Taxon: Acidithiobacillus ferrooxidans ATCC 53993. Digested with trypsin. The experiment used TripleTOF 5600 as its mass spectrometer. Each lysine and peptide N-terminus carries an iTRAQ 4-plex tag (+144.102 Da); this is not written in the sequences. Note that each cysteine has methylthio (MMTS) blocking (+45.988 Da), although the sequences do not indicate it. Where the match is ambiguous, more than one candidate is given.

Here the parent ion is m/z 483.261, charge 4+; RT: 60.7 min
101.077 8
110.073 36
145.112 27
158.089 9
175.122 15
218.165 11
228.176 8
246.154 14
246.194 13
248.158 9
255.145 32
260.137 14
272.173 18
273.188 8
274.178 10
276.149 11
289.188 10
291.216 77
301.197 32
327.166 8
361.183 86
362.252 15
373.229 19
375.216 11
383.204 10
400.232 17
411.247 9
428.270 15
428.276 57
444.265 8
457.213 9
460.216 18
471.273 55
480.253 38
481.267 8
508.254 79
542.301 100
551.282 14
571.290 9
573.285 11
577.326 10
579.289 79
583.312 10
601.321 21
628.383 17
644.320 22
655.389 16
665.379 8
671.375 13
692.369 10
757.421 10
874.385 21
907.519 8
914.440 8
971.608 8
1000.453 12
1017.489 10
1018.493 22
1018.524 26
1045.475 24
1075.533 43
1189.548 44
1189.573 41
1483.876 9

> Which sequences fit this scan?
MVSRVEGDGNISIHK 99%

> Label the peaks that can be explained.
110.073: imm H | 248.158: a1 | 276.149: b1 | 291.216: y1 | 375.216: b2 | 411.247: y2-NH3 | 428.270: y6 2+ | 428.276: y2 | 601.321: b4-NH3 | 628.383: y4 | 1018.524: b8 | 1075.533: b9 | 1189.573: b10

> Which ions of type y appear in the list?
y1, y2, y4 and y6.

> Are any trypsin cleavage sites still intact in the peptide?
The sequence shows 1: after R4.

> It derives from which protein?
CoB--CoM heterodisulfide reductase iron-sulfur subunit A family protein (DN052_09120, A0A2W1KMS7), residues 65 to 79.